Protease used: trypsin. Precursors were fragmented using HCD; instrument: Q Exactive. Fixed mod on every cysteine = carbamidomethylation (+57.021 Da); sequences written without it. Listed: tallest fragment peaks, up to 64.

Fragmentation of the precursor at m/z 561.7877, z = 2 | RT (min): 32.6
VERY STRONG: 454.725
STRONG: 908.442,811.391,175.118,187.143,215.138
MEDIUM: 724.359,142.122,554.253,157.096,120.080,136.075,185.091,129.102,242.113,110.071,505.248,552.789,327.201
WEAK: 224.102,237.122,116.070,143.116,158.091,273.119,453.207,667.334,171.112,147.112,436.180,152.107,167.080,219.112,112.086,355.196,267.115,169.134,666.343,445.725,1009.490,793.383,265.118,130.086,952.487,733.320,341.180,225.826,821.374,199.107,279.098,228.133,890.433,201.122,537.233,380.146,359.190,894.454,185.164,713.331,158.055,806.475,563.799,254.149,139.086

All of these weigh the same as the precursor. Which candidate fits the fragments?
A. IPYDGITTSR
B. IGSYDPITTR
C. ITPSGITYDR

Select C (ITPSGITYDR).

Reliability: near certain, 99%
Identified fragments: [(112.086, "immonium R-17"), (136.075, "immonium Y"), (143.116, "internal GI-28"), (157.096, "internal PS-28"), (158.091, "y1-17"), (167.080, "internal PS-18"), (171.112, "internal GI"), (175.118, "y1"), (185.091, "internal PS"), (187.143, "a2"), (199.107, "internal TP"), (215.138, "b2"), (224.102, "internal PSG-18"), (237.122, "internal TY-28"), (242.113, "internal PSG"), (265.118, "internal TY"), (273.119, "y2-17"), (279.098, "internal YD"), (355.196, "internal PSGI"), (359.190, "internal SGIT"), (380.146, "internal TYD"), (436.180, "y3-17"), (453.207, "y3"), (454.725, "y8(2+)"), (505.248, "y9(2+)"), (537.233, "y4-17"), (552.789, "parent-18(2+)"), (554.253, "y4"), (667.334, "y5"), (724.359, "y6"), (793.383, "y7-18"), (811.391, "y7"), (890.433, "y8-18"), (908.442, "y8"), (1009.490, "y9")]